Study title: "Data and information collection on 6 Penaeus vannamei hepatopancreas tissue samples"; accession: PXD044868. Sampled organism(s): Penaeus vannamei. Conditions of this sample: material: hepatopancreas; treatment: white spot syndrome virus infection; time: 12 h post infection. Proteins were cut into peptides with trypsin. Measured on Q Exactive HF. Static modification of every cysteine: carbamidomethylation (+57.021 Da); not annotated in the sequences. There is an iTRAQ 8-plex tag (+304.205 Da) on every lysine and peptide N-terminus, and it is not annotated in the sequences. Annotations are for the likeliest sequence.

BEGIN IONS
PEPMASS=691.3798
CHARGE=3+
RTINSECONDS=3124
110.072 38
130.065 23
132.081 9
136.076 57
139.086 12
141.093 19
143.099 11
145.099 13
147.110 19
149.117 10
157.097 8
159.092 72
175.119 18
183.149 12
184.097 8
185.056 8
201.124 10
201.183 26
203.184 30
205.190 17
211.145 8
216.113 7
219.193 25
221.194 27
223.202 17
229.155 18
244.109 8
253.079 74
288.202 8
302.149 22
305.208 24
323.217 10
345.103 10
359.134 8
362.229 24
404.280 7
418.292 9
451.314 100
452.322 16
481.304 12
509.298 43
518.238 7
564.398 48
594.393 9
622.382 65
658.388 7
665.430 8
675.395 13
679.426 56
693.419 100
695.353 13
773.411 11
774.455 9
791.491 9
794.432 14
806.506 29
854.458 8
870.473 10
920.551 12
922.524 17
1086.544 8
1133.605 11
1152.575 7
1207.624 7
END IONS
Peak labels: b4 693.42; y1 451.31; imm. W 159.09; b3 622.38; y3 679.43; y2 564.40; b2 509.30; b5 806.51; tag ion 305.21; b1 362.23; y5 922.52; b6 920.55; a2 481.30; y11-H2O^2 773.41; int. NN[+0.9840]D 345.10; a3 594.39; int. DGW 359.13; b9 1207.62; y7 1152.58
Leading candidate: GFLAINN[+0.9840]DGWDLK
ID confidence: 0.95
Molecular formula: C81[13C]14H146N22[15N]2O27
Monoisotopic mass: 2071.1200 Da
Mass error: -1.2 ppm
Backbone bonds with an ion: 11 of 12
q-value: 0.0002
Observed mass: 2071.118 Da
Order not shown by the fragments: N7-D8